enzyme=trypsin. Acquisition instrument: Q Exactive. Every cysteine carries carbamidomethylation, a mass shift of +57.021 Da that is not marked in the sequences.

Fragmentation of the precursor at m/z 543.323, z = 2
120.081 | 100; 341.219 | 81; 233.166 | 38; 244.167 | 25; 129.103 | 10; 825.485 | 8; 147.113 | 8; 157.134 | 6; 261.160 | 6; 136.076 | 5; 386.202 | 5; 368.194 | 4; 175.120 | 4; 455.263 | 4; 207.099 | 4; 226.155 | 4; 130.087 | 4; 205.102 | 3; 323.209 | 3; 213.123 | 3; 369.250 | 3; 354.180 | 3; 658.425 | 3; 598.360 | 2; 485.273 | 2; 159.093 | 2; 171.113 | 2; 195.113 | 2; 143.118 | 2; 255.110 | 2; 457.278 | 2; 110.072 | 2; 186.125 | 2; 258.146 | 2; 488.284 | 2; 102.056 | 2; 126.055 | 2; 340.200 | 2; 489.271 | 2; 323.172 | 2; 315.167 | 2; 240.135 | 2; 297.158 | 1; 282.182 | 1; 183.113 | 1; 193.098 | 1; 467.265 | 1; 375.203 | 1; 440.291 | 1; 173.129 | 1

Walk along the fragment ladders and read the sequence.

The neutral mass is 1084.631 Da for the 2+ precursor at m/z 543.323.

Series: y; read from: C-terminus; start: water plus a proton (19.018):
y1 147.113: +128.095 = K
y2 244.167: +97.054 = P
y3 341.219: +97.052 = P
y4 440.291: +99.072 = V
y6 598.360: +158.069 = a gap that may be A + S, or G + T (this step gives no order)
y(n) 825.485: +227.125 = a gap that may be A + R, or L/I + N, or Q + V (this step gives no order)
End of the y ladder to MH+: 260.15 = a gap that may be F + L/I (this step gives no order)

b fragments, read from the N-terminus, starting with one proton (1.007):
b2 261.160: +260.153 = a gap that may be F + L/I (this step gives no order)
b(n) 375.203: +114.043 = possibly N, or G + G
b(n) 488.284: +113.081 = L/I

These steps get as far as <gap 260.153><gap 114.043>L<gap 158.069>VPPK, leaving the gaps open. Read L as L or I.

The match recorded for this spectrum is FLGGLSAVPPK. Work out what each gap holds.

The gap of 260.153 is FL, calculated 260.152.
The gap of 114.043 is GG, calculated 114.043.
The gap of 158.069 is SA, calculated 158.069.
Its calculated mass is 1084.628 Da, and the precursor gives 1084.631.

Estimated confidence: 0.99
Peak identities: Imm-F 120.081, y1-H2O 129.103, y1-NH3 130.087, int. LG-CO 143.118, y1 147.113, int. LG 171.113, int. PP 195.113, y2-H2O 226.155, a2 233.166, int. GLS-H2O 240.135, y2 244.167, int. GLS 258.146, b2 261.160, int. GGLS 315.167, y3-H2O 323.209, y3 341.219, b4 375.203, y4 440.291, b5 488.284, y6 598.360, y9 825.485